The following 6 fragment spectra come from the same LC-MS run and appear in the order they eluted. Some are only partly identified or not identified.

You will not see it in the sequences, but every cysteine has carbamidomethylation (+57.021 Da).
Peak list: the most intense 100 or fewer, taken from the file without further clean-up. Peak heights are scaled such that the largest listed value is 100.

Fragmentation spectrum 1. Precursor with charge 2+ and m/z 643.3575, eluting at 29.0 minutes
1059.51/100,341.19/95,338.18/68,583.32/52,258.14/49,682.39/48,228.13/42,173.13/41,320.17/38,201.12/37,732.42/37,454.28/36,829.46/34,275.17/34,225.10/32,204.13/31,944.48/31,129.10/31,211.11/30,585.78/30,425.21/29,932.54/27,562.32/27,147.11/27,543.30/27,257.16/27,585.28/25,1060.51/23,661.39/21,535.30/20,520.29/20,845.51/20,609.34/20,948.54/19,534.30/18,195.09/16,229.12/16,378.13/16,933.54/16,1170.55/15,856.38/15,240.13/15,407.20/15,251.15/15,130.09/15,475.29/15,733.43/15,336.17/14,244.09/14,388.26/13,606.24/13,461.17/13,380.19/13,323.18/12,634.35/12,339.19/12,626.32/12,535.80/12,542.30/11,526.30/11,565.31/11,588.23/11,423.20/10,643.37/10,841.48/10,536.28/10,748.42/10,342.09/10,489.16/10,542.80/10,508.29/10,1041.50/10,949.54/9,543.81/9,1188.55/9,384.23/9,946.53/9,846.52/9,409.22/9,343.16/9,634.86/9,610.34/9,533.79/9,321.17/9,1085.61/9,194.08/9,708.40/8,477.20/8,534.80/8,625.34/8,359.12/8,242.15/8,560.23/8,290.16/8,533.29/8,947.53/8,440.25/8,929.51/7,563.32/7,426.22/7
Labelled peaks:
y1: 147.11
y2: 275.17
y3: 388.26
y4: 475.29
y5: 562.32
y6: 661.39
y7: 732.42
y8: 845.51
y9: 932.54
y10: 1085.61
y10++: 543.30
b2: 201.12
b6: 625.34
y1-H2O: 129.10
y1-NH3: 130.09
y2-H2O: 257.16
y2-NH3: 258.14
y10-H2O++: 534.30
b3-H2O: 336.17
b4-H2O: 423.20
b5-H2O: 536.28
a2: 173.13
prec-H2O++: 634.35
internal H[+15.9949]SIA: 425.21
internal H[+15.9949]SIA isotope: 426.22
y10-H2O++ isotope: 534.80
y10++ isotope: 543.81
y5 isotope: 563.32
prec-H2O++ isotope: 634.86
y7 isotope: 733.43
y9 isotope: 933.54
Best candidate: SLH[+15.9949]SIAVSSIQK
Confidence in the match: tentative

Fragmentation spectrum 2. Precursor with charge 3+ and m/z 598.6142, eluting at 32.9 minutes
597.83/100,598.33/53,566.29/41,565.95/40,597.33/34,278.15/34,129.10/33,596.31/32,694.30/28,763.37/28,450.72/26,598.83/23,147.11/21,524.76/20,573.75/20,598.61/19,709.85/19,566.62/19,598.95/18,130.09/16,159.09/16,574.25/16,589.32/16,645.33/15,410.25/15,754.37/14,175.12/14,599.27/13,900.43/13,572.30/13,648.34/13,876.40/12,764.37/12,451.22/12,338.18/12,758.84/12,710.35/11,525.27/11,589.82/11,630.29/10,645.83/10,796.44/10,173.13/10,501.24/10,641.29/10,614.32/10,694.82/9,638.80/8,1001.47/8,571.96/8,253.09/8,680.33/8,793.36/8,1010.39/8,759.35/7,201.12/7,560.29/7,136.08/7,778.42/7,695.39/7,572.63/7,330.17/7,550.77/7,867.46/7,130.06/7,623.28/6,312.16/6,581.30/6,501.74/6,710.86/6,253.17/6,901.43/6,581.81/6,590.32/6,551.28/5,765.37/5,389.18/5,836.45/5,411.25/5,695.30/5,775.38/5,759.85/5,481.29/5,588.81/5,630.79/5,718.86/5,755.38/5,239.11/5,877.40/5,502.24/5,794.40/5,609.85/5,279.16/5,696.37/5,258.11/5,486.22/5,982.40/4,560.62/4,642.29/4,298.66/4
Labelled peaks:
y1: 147.11
y2: 278.15
y5: 648.34
y6: 763.37
y7: 900.43
y7++: 450.72
y8: 1001.47
y8++: 501.24
y9++: 550.77
b6: 694.30
b7: 793.36
b10++: 573.75
b11++: 630.29
b13++: 758.84
y1-H2O: 129.10
y1-NH3: 130.09
y3-H2O: 389.18
b2-NH3: 253.17
b4-H3PO4: 410.25
b5-H3PO4: 481.29
b6-H3PO4: 596.31
b6-H3PO4++: 298.66
b7-H3PO4: 695.39
b8-H3PO4: 796.44
b8-H2O: 876.40
b10-H3PO4++: 524.76
b11-H3PO4++: 581.30
b12-H3PO4++: 645.33
b13-H3PO4++: 709.85
b14-H3PO4++: 775.38
a7: 765.37
prec-H3PO4+++: 565.95
prec+++: 598.61
internal VT-CO: 173.13
internal VT: 201.12
internal TH: 239.11
internal HD: 253.09
internal QE: 258.11
internal VTH: 338.18
internal DLQE: 486.22
y2 isotope: 279.16
b4-H3PO4 isotope: 411.25
y7++ isotope: 451.22
y8++ isotope: 501.74
y8++ 2nd isotope: 502.24
b10-H3PO4++ isotope: 525.27
y9++ isotope: 551.28
prec-H3PO4+++ isotope: 566.29
prec-H3PO4+++ 2nd isotope: 566.62
b10++ isotope: 574.25
prec+++ isotope: 598.95
b11++ isotope: 630.79
b6 isotope: 695.30
b13-H3PO4++ isotope: 710.35
b13-H3PO4++ 2nd isotope: 710.86
b13++ isotope: 759.35
b13++ 2nd isotope: 759.85
y6 isotope: 764.37
b8-H2O isotope: 877.40
y7 isotope: 901.43
Best candidate: LRGT[+79.9663]ADVTHDLQEMK
Confidence in the match: confident

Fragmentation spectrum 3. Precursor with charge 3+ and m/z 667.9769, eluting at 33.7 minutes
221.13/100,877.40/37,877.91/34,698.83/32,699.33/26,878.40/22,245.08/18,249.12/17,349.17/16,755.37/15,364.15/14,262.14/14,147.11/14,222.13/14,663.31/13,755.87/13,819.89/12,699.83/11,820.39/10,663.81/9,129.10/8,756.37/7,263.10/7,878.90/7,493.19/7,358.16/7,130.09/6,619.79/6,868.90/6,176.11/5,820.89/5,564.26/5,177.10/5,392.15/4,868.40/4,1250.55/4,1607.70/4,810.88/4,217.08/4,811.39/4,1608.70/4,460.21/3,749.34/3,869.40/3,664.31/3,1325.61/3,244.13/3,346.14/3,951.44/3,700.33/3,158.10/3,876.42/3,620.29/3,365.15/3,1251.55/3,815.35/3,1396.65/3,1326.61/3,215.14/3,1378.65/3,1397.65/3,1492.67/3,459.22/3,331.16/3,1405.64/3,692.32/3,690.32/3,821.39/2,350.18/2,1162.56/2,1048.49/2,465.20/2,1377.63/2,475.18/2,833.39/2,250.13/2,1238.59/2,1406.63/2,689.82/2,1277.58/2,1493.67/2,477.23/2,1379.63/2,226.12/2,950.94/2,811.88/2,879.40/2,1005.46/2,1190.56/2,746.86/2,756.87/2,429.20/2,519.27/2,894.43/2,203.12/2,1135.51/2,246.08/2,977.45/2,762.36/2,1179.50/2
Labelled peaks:
y1: 147.11
y2: 262.14
y3: 349.17
y4: 477.23
y5: 564.26
y7: 692.32
y8: 749.34
y12: 1238.59
y12++: 619.79
y13: 1325.61
y13++: 663.31
y14: 1396.65
y14++: 698.83
y15++: 755.37
y16++: 819.89
y17++: 877.40
y18++: 950.94
b2: 249.12
b3: 364.15
b4: 493.19
y1-H2O: 129.10
y1-NH3: 130.09
y2-H2O: 244.13
y3-H2O: 331.16
y4-H2O: 459.22
y4-NH3: 460.21
y14-H2O: 1378.65
y14-NH3: 1379.63
y14-H2O++: 689.82
y14-NH3++: 690.32
y15-NH3++: 746.86
y16-H2O++: 810.88
y17-H2O++: 868.40
y17-NH3++: 868.90
b3-H2O: 346.14
b4-H2O: 475.18
a2: 221.13
a4: 465.20
internal DE-CO: 217.08
internal DE: 245.08
internal FD: 263.10
internal DEI: 358.16
internal FDE: 392.15
internal DEIA: 429.20
a2 isotope: 222.13
internal DE isotope: 246.08
b2 isotope: 250.13
y3 isotope: 350.18
b3 isotope: 365.15
y12++ isotope: 620.29
y13++ isotope: 663.81
y13++ 2nd isotope: 664.31
y14++ isotope: 699.33
y14++ 2nd isotope: 699.83
y14++ 3rd isotope: 700.33
y15++ isotope: 755.87
y15++ 2nd isotope: 756.37
y15++ 3rd isotope: 756.87
y16-H2O++ isotope: 811.39
y16-H2O++ 2nd isotope: 811.88
y16++ isotope: 820.39
y16++ 2nd isotope: 820.89
y16++ 3rd isotope: 821.39
y17-NH3++ isotope: 869.40
y17++ isotope: 877.91
y17++ 2nd isotope: 878.40
y17++ 3rd isotope: 878.90
y18++ isotope: 951.44
y13 isotope: 1326.61
y14 isotope: 1397.65
Best candidate: TFDEIASGFRQ[+0.9840]GGASQSDK
Confidence in the match: fairly confident

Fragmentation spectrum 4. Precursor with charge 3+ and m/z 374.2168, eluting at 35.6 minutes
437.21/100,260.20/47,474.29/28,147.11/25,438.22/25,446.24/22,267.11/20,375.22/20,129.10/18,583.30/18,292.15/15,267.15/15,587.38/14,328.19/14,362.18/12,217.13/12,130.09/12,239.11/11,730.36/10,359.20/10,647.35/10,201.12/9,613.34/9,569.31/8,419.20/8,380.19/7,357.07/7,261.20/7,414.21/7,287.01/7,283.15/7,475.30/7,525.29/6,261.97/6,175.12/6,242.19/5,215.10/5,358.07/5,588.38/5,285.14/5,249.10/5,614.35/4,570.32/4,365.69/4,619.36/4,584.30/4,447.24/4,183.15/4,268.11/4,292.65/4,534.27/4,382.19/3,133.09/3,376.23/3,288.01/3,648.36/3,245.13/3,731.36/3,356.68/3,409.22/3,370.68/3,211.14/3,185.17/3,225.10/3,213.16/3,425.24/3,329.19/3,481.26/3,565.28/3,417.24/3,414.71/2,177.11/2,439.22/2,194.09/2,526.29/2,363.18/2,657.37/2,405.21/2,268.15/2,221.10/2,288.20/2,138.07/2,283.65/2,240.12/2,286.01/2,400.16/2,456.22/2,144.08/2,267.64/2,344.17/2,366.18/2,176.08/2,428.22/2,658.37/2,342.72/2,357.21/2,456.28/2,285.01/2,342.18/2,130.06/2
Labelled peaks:
y1: 147.11
y2: 260.20
y4: 474.29
y5: 587.38
y6++: 342.72
b2: 267.11
b3: 380.19
b4: 437.21
b5: 534.27
b5++: 267.64
b6: 647.35
y1-H2O: 129.10
y1-NH3: 130.09
y2-H2O: 242.19
y3-H2O: 357.21
y4-H2O: 456.28
b2-H2O: 249.10
b3-H2O: 362.18
b4-H2O: 419.20
a2: 239.11
a4: 409.22
a6: 619.36
internal PL-CO: 183.15
internal LV-CO: 185.17
internal PL: 211.14
internal LV: 213.16
internal VD: 215.10
internal LVD: 328.19
internal PLVD: 425.24
a2 isotope: 240.12
y2 isotope: 261.20
b2 isotope: 268.11
internal LVD isotope: 329.19
b3-H2O isotope: 363.18
b4 isotope: 438.22
y4 isotope: 475.30
y5 isotope: 588.38
b6 isotope: 648.36
Best candidate: HELGPLVDLK
Confidence in the match: confident

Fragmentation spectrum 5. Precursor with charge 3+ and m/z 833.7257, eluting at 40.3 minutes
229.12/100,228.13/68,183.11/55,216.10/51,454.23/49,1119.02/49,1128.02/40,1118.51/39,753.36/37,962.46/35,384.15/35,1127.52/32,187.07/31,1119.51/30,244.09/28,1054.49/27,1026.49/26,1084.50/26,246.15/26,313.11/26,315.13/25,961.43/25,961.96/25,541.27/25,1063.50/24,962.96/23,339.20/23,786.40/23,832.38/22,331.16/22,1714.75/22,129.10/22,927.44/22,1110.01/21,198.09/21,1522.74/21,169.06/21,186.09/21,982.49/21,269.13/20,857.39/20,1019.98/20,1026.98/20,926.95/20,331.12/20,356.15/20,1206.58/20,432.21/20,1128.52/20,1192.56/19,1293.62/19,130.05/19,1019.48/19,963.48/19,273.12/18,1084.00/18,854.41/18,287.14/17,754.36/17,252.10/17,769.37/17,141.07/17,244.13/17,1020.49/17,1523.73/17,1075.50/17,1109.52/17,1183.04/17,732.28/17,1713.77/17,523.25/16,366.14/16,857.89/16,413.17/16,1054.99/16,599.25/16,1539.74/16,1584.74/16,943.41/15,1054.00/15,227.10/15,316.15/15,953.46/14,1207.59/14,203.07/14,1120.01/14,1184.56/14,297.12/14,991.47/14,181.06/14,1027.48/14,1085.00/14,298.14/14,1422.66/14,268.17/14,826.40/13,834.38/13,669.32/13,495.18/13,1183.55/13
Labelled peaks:
y2: 246.15
y8: 786.40
b2: 187.07
b3: 244.09
b4: 315.13
b8: 732.28
b10: 961.43
b16: 1713.77
b16++: 857.39
b18++: 962.46
b20++: 1026.49
b21++: 1084.00
b22++: 1127.52
y2-H2O: 228.13
y2-NH3: 229.12
y3-NH3: 316.15
y8-NH3: 769.37
b2-H2O: 169.06
b4-H2O: 297.12
b5-H2O: 384.15
b7-H2O: 599.25
b10-H2O: 943.41
b18-H2O++: 953.46
b21-NH3++: 1075.50
b22-H2O++: 1118.51
b23-NH3++: 1183.04
a3: 216.10
a4: 287.14
internal GGA: 186.09
internal PLG: 268.17
internal GGAS: 273.12
internal QSD-H2O: 313.11
internal QSD: 331.12
internal SDK: 331.16
internal PLGA: 339.20
internal PEE: 356.15
internal SDKT: 432.21
internal PLGAD: 454.23
internal PEELFH: 753.36
internal PEELFH isotope: 754.36
b16++ isotope: 857.89
b18++ isotope: 962.96
b20++ isotope: 1026.98
b20++ 2nd isotope: 1027.48
b21++ isotope: 1084.50
b21++ 2nd isotope: 1085.00
b22-H2O++ isotope: 1119.02
b22-H2O++ 2nd isotope: 1119.51
b22-H2O++ 3rd isotope: 1120.01
b22++ isotope: 1128.02
b22++ 2nd isotope: 1128.52
b23-NH3++ isotope: 1183.55
Best candidate: Q[+0.9840]GGASQSDKTPEELFHPLGADSQV
Confidence in the match: fairly confident

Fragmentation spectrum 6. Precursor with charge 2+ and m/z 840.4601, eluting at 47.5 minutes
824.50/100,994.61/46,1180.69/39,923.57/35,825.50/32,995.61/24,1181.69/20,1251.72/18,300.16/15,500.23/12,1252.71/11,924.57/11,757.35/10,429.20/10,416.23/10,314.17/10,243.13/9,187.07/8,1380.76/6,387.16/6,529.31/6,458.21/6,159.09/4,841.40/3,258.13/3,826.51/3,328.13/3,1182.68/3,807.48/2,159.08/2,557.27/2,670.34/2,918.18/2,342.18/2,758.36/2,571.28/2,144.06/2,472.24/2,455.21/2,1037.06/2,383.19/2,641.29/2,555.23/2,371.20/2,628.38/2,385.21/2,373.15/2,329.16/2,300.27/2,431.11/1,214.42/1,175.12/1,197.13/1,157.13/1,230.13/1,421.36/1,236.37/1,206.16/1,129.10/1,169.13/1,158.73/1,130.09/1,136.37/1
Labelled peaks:
y1: 175.12
y4: 416.23
y5: 529.31
y6: 628.38
y8: 824.50
y9: 923.57
y10: 994.61
y11: 1180.69
y12: 1251.72
y13: 1380.76
b2: 187.07
b3: 300.16
b4: 429.20
b5: 500.23
b7: 757.35
y3-NH3: 342.18
a2: 159.08
a5: 472.24
internal VP-CO: 169.13
internal VP: 197.13
internal AW-CO: 230.13
internal LE: 243.13
internal AW: 258.13
internal ALE: 314.17
internal AWA: 329.16
internal ALEA: 385.21
internal EAWA: 458.21
imm W: 159.09
b7 isotope: 758.36
y8 isotope: 825.50
y8 2nd isotope: 826.51
y9 isotope: 924.57
y10 isotope: 995.61
y11 isotope: 1181.69
y11 2nd isotope: 1182.68
y12 isotope: 1252.71
Best candidate: N[+0.9840]ALEAWAVPVVLGPSR
Confidence in the match: confident

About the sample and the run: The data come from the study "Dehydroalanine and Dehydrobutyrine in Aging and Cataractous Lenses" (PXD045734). Taxonomy: Homo sapiens. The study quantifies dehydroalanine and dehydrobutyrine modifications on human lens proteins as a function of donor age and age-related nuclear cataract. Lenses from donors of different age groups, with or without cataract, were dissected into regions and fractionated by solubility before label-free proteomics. Conditions of this sample: material: lens fiber cells; extract: urea-insoluble fraction. Protease: trypsin. Instrument used: Q Exactive. Fragmentation used: HCD.